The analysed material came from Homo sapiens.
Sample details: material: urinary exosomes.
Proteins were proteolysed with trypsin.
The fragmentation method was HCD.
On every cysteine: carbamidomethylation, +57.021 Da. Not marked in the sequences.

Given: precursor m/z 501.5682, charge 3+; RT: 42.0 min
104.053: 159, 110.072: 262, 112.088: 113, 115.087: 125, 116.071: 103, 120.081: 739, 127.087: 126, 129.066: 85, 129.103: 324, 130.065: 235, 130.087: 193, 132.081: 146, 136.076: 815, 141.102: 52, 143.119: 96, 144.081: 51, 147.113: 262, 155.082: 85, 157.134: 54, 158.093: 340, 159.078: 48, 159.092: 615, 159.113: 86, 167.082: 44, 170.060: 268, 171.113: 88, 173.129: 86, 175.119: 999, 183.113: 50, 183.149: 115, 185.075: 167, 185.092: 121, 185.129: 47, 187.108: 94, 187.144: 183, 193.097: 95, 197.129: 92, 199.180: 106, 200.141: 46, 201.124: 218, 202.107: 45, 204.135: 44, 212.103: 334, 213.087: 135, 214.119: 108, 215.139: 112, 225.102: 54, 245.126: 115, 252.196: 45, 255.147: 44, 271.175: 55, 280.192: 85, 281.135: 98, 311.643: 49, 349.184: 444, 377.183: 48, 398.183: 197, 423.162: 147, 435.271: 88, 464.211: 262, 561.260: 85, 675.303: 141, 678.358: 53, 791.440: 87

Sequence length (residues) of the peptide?
It has 13 residues.

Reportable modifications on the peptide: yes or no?
The answer is no.

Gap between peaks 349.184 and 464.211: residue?
The spacing comes out at 115.027. That corresponds to aspartate (D), residue mass 115.027.

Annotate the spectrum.
ion	m/z
y1 +R	175.119
y3 +SS	349.184
y4 +D	464.211
y5 +P	561.260
y5++	281.135
y7 +GG	675.303
b3 +WPN	398.183
y1-NH3	158.093
y2-NH3	245.126
int. GGP	212.103
immonium M	104.053
immonium R-NH3	112.088
immonium W	159.092

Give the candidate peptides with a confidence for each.
WPNWMIGGPDSSR
Confidence: 99%

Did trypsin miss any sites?
Missed sites: 0.

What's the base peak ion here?
At m/z 175.119 the ion is y1, which denotes the last residue (R), charge 1+.

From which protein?
Amino acid transporter heavy chain SLC3A1 (SLC3A1, Q07837), residues 440 to 452.

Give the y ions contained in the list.
y1, y3, y4, y5 and y7.